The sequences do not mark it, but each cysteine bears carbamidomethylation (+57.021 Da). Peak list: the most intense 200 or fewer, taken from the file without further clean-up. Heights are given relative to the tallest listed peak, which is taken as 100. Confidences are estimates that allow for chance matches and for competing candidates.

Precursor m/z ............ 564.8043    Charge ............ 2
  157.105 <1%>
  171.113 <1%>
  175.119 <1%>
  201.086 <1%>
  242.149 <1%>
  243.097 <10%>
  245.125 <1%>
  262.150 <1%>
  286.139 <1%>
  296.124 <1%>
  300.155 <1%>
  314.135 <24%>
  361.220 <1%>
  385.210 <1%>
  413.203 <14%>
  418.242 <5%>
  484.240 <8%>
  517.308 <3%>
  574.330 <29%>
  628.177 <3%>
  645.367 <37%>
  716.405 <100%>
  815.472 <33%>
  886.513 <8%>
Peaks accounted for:
  171.113 int AV
  175.119 y1
  201.086 int EA
  242.149 int AVA
  243.097 b2
  245.125 y2-NH3
  262.150 y2
  286.139 a3
  296.124 b3-H2O
  300.155 int EAV
  314.135 b3
  361.220 y3
  385.210 a4
  413.203 b4
  418.242 y4
  484.240 b5
  517.308 y5
  574.330 y6
  645.367 y7
  716.405 y8
  815.472 y9
  886.513 y10
Candidate sequences: {"(ac)-AEAVAAGVGVSR": "near certain, 99%"}
Mods: acetylation on the N-terminus | Precursor error: +0.5 ppm | Matched intensity: 99% | Bond coverage: 10 of 11 | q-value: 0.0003 | Neutral mass: 1127.594 Da

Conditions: The sample was obtained from Physcomitrium patens. Digestion: trypsin. Note that the instrument was LTQ Orbitrap Velos.